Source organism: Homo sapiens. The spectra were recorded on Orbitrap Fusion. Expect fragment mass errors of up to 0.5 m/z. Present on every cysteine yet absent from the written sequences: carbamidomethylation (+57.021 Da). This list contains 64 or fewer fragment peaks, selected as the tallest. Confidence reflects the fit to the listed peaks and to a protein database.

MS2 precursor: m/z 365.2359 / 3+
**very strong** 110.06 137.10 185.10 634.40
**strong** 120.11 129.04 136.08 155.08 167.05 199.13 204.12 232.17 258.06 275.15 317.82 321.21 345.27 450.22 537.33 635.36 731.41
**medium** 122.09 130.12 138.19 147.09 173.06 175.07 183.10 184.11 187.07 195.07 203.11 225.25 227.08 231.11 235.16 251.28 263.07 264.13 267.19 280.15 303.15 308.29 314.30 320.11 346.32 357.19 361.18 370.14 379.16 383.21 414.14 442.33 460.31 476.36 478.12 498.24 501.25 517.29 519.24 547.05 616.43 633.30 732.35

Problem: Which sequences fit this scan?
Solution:
1) K[+8.0142]LLPPSEK[+8.0142]R[+10.0083] (confident, 99%)

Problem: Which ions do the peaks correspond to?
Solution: 167.05 (y1-18), 185.10 (y1), 231.11 (b4^2+), 232.17 (b2-18), 317.82 (y5^2+), 321.21 (y2), 345.27 (b3-18), 442.33 (b4-18), 450.22 (y3), 460.31 (b4), 537.33 (y4), 634.40 (y5), 635.36 (y5 isotope), 731.41 (y6), 732.35 (y6 isotope)

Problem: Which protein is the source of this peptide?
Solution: Heterogeneous nuclear ribonucleoprotein U-like protein 2 (HNRNPUL2, Q1KMD3), residues 631 to 639.

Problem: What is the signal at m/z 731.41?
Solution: At m/z 731.41 the ion is y6, which denotes the last 6 residues (PPSEKR), charge 1+.

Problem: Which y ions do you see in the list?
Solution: y1, y2, y3, y4, y5 and y6.

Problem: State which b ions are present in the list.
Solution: b4.